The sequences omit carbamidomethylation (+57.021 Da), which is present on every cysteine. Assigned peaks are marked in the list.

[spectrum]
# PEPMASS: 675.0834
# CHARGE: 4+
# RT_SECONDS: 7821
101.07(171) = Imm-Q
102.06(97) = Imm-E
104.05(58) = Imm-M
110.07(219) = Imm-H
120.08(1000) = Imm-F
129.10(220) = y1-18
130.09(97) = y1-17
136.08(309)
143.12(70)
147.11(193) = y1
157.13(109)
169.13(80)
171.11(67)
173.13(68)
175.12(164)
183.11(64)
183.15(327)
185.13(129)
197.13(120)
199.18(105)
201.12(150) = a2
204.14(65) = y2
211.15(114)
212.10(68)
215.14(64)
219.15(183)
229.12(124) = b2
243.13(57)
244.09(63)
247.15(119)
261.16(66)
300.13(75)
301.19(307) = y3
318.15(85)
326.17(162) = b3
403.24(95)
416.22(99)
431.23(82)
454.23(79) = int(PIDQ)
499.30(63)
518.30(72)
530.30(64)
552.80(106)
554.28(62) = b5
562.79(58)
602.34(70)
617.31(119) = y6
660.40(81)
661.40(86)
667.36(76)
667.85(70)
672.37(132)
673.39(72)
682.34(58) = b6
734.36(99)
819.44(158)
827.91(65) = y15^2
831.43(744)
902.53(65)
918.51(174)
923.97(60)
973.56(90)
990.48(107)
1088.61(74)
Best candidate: IDPIDQVFDPNLHEATFQMANPGK, probable, 90%
Chemical formula: C120H181N31O38S; Bonds covered: 9 of 23; Species: Candida albicans; Residues whose order the peaks leave open: I1-D2, I4-D5, V7-D9, P10-Q18, M19-N21

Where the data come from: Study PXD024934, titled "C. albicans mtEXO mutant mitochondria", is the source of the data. Material from Candida albicans was analysed. The study examines how loss of the main mitochondrial RNA-degrading complex (mtEXO) changes the mitochondrial proteome of Candida albicans. Proteins from mitochondria isolated from mutant and control strains were compared by LC-MS/MS. Sample details: material: isolated mitochondria; extract: FASP trypsin digest. Digestion: trypsin. The spectra come from LTQ Orbitrap Elite, and fragmentation was by HCD.